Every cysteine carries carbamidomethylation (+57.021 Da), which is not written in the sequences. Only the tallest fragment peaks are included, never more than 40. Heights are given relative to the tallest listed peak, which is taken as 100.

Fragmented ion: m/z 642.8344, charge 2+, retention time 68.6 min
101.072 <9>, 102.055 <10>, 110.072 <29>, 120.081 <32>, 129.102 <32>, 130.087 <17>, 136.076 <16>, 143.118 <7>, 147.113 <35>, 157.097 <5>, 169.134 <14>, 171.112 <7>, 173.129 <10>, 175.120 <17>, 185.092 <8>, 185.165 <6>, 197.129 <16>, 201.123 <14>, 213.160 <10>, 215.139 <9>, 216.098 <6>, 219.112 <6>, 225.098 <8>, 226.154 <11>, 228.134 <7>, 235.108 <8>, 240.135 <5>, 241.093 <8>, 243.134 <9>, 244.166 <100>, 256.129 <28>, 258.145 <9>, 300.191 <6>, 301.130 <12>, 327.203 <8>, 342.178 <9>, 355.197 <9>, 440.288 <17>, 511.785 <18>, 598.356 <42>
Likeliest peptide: FDPSQHIAIEK
Probability: 60%
Alternatives: another sequence or form, probability 40%
Identified fragments:
101.072 imm Q
102.055 imm E
110.072 imm H
120.081 imm F
129.102 y1-H2O
130.087 y1-NH3
147.113 y1
235.108 a2
258.145 y2-H2O
511.785 y9^2

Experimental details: Species in the dataset: Caenorhabditis elegans and Homo sapiens. The enzyme used for digestion was trypsin. How were the spectra acquired? On Q Exactive HF, using HCD.